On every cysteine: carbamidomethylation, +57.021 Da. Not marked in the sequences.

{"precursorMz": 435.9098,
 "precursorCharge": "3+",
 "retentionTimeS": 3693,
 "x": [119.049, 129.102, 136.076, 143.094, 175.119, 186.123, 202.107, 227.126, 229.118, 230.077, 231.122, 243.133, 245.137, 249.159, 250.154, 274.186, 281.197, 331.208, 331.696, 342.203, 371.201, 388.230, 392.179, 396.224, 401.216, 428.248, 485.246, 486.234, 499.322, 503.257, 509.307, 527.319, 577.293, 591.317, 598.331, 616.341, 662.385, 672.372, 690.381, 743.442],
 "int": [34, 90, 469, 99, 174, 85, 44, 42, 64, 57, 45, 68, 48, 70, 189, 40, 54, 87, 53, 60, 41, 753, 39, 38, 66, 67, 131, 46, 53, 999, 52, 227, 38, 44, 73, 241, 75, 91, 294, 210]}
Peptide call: GKIEVYLDGGVR (99%)
Modifications: none
Molecular formula: C58H96N16O18
Precursor mass error: -1.0 ppm
Cleavages seen: 9 of 11
Protein: 2-Hydroxyacid oxidase 2 (HAO2, Q9NYQ3)
Species: Homo sapiens
Residues whose order the peaks leave open: G1-K2, I3-E4
Fragment matches: y1 at 175.12, y2 at 274.19, y3 at 331.21, y4 at 388.23, y5 at 503.26, y6 at 616.34, b2 at 186.12, b4 at 428.25, b5 at 527.32, b6 at 690.38, y4-17 at 371.20, y5-18 at 485.25, y5-17 at 486.23, y6-18 at 598.33, b3-18 at 281.20, b5-18 at 509.31, b6-18 at 672.37, a5 at 499.32, a6 at 662.39, int. EV at 229.12, int. DGG at 230.08, int. IE at 243.13, int. IEV at 342.20, int. EVY at 392.18, Imm-Y at 136.08

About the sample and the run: Derived from Homo sapiens. The protein sample was treated with trypsin for digestion. The data were collected using HCD fragmentation.